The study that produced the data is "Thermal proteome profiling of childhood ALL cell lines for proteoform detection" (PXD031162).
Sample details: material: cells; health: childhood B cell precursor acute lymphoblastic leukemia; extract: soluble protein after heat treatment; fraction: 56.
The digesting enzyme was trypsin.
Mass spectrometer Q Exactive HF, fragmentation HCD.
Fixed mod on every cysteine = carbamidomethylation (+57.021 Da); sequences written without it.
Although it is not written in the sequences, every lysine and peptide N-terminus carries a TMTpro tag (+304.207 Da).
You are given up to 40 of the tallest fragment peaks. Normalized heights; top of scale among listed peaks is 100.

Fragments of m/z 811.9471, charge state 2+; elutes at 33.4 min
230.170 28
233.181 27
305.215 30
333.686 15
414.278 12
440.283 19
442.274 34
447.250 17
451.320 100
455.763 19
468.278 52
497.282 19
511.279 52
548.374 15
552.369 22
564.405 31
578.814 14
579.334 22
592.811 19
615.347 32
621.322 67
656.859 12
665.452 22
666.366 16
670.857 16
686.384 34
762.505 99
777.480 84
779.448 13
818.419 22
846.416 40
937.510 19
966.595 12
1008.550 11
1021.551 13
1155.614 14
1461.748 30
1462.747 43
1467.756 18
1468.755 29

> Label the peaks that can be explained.
451.320 is y1; 777.480 is y4; 468.278 is b1; 846.416 is b4; 686.384 is b3; 615.347 is b2; 305.215 is intact tag; 552.369 is y2; 818.419 is a4; 440.283 is a1; 937.510 is y5; 1155.614 is y7; 1008.550 is y6

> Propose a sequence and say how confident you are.
YFACPQTK
Match confidence: very high

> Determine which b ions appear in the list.
b1, b2, b3 and b4.

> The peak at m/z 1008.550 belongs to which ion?
You are looking at y6 at m/z 1008.550, which corresponds to the last 6 residues (ACPQTK), charge 1+.